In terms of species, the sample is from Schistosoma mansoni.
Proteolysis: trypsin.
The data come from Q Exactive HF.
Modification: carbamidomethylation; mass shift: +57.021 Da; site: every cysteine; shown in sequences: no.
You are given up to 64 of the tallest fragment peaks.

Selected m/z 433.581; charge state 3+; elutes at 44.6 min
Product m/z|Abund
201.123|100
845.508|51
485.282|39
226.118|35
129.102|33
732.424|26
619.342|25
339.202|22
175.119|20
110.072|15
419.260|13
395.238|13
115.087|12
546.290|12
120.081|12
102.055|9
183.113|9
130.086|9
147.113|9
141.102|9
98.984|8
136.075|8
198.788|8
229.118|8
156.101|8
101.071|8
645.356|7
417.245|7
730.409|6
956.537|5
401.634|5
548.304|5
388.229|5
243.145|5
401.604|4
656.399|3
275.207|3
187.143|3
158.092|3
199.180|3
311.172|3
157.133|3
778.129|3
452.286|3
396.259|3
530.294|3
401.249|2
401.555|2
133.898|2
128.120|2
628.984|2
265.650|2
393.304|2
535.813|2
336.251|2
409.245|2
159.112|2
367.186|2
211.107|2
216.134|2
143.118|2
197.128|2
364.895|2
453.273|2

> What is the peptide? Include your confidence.
DIPQLIAEGSKK
P(correct): 0.99
Also possible: none

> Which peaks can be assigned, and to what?
* 147.11 = y1
* 275.21 = y2
* 419.26 = y4
* 548.30 = y5
* 619.34 = y6
* 732.42 = y7
* 845.51 = y8
* 535.81 = y10++
* 395.24 = y11+++
* 229.12 = b2
* 129.10 = y1-H2O
* 130.09 = y1-NH3
* 401.25 = y4-H2O
* 530.29 = y5-H2O
* 265.65 = y5-H2O++
* 956.54 = y9-NH3
* 211.11 = b2-H2O
* 201.12 = a2
* 216.13 = int(SK)
* 226.12 = int(PQ)
* 339.20 = int(IPQ)
* 452.29 = int(IPQL)
* 101.07 = imm(Q)
* 102.06 = imm(E)
Likely also present: KLAITEVELER, charge 3, m/z 434.25; its peaks: y1 175.12, y3 417.25, y4 546.29, y5 645.36, b6 656.40